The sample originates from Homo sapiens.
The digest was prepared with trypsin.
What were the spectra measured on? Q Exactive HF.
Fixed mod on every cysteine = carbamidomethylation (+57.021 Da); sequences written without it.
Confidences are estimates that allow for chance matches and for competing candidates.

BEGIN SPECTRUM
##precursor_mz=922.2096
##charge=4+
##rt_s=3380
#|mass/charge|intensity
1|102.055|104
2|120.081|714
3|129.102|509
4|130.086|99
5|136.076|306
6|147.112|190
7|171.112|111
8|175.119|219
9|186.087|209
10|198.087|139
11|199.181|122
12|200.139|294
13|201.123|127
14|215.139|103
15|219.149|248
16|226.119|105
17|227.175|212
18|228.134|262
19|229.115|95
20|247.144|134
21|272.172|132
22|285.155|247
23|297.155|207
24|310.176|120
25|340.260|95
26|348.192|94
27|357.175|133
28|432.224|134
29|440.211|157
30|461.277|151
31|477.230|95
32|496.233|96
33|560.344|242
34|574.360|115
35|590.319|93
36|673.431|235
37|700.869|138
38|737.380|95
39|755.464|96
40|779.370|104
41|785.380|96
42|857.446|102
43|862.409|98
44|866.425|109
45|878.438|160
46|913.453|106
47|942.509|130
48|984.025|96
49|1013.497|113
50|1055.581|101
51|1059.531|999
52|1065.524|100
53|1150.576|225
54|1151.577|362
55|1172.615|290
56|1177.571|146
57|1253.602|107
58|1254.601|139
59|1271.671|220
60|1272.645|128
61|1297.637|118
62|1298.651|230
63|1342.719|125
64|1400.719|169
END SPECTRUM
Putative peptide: VFDEFKPLVEEPQN(deam)LIKQNCELFEQLGEYK at M+1, 60%; or VFDEFKPLVEEPQ(deam)NLIKQNCELFEQLGEYK at M+1, 15%; or something else, 25%
Observed mass: 3684.809 Da (M+1 peak)
Matched peaks, taking the likeliest candidate: 102.055 = E immonium; 120.081 = F immonium; 129.102 = y1-H2O+; 130.086 = y1-NH3+; 136.076 = Y immonium; 147.112 = y1+; 219.149 = a2+; 247.144 = b2+; 310.176 = y2+; 357.175 = int QN(deam)L; 432.224 = b7++; 496.233 = y4+; 737.380 = y6+; 866.425 = y7+; 1013.497 = y8+; 1065.524 = y26+++